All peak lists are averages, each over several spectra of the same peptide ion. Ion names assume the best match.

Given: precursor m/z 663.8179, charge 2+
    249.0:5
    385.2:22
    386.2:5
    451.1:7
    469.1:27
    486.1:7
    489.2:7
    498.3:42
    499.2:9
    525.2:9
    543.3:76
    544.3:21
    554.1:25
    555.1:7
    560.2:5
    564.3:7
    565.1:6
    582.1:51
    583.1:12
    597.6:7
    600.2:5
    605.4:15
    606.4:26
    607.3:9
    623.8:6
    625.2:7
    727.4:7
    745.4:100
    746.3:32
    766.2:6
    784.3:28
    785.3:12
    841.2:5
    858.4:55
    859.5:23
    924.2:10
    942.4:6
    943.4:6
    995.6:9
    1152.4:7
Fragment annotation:
- y(3)+, 385.2
- y(3)+ iso1, 386.2
- b(4)-H2O+, 451.1
- b(4)+, 469.1
- y(9)-H2O++, 489.2
- y(9)++, 498.3
- y(5)-H2O+, 525.2
- y(5)+, 543.3
- y(5)+ iso1, 544.3
- b(5)-H2O+, 564.3
- b(5)+, 582.1
- b(5)+ iso1, 583.1
- y(11)++, 606.4
- y(7)-H2O+, 727.4
- y(7)+, 745.4
- y(7)+ iso1, 746.3
- b(7)-H2O+, 766.2
- b(7)+, 784.3
- b(7)+ iso1, 785.3
- b(8)+, 841.2
- y(8)+, 858.4
- y(8)+ iso1, 859.5
- b(9)-H2O+, 924.2
- b(9)+, 942.4
- y(9)+, 995.6
- b(11)+, 1152.4
Hits:
1. DSEHLSDGTPLR	99%
Modified residues: none | Elemental formula: C54H87N17O22 | Monoisotopic mass: 1325.6212 Da | Cleavages seen: 8 of 11 | Source protein: Homocysteine S-methyltransferase (mmuM, Q47690) | Position in protein: 199-210 | Organism: Escherichia coli | Residues the ladder does not order: S2-E3, S6-D7, P10-L11

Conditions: Sampled organism(s): Escherichia coli. Fragmentation method: CID. Fragments were measured at unit resolution, so match them within 0.5 m/z.